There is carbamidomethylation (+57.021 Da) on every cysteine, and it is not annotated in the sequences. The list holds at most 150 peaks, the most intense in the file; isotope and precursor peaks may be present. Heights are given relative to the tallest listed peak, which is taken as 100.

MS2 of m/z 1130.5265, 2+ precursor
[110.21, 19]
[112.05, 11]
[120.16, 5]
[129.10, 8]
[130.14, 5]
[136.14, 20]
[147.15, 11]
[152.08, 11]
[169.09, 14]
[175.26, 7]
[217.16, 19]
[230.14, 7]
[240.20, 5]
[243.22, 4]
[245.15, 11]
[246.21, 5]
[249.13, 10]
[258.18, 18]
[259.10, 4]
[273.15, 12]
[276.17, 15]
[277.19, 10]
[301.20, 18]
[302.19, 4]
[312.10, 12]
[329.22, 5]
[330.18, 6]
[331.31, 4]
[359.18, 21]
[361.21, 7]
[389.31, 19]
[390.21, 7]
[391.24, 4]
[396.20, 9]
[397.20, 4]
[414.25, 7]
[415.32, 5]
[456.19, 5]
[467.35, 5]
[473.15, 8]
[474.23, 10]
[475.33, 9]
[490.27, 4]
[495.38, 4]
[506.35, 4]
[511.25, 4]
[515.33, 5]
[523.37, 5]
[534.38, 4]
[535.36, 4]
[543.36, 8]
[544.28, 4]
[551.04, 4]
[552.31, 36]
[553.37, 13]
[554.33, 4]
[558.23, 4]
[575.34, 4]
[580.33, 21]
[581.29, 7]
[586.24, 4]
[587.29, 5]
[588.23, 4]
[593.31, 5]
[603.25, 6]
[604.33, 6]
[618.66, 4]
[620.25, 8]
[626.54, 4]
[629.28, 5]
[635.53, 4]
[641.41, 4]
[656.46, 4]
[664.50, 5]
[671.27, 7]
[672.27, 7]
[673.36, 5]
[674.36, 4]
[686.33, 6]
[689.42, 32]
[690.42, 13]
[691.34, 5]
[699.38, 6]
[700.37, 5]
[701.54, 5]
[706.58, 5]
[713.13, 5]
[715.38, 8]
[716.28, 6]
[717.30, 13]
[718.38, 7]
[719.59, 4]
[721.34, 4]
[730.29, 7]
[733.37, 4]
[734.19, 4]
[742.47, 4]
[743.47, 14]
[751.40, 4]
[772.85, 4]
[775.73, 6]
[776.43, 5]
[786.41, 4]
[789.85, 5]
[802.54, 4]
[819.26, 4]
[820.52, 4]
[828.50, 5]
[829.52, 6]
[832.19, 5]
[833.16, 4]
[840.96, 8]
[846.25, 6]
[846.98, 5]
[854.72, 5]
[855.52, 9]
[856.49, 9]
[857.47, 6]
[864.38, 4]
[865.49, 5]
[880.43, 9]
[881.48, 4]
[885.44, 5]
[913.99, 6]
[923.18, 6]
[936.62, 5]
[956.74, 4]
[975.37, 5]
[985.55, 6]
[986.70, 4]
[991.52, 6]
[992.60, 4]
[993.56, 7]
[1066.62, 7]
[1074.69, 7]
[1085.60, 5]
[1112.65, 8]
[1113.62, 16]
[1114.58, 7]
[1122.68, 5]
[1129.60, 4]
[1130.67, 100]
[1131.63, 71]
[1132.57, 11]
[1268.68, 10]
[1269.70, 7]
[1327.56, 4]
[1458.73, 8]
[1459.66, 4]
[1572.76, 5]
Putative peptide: IMNDENFQHGGTNIHYLEK
P(correct): 99%
Other candidates: nothing close
Modifications: none
Theoretical neutral mass: 2259.0379 Da
Error: +0.3 ppm
Source protein: Biotin carboxylase (accC, Q8X9B6)
Location: 424-442
Protein's organism: Escherichia coli
Precursor neutral mass: 2259.038 Da
Ion assignments: [(110.21, "imm. H"), (120.16, "imm. F"), (129.10, "y1-H2O"), (136.14, "imm. Y"), (147.15, "y1"), (217.16, "a2"), (245.15, "b2"), (258.18, "y2-H2O"), (276.17, "y2"), (359.18, "b3"), (389.31, "y3"), (390.21, "y3 iso1"), (456.19, "b4-H2O"), (474.23, "b4"), (552.31, "y4"), (553.37, "y4 iso1"), (586.24, "b5-NH3"), (603.25, "b5"), (689.42, "y5"), (690.42, "y5 iso1"), (717.30, "b6"), (718.38, "b6 iso1"), (802.54, "y6"), (864.38, "b7"), (975.37, "b8-NH3"), (1268.68, "y11"), (1269.70, "y11 iso1"), (1327.56, "b12-NH3")]

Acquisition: Sample species: Escherichia coli. Conditions of this sample: material: cell pellet; medium: Mueller-Hinton II broth; time: overnight culture. Digestion enzyme: trypsin. Peptides were fragmented with HCD and the spectra were recorded on Orbitrap Fusion Lumos. MS2 resolution: low (0.5 m/z tolerance).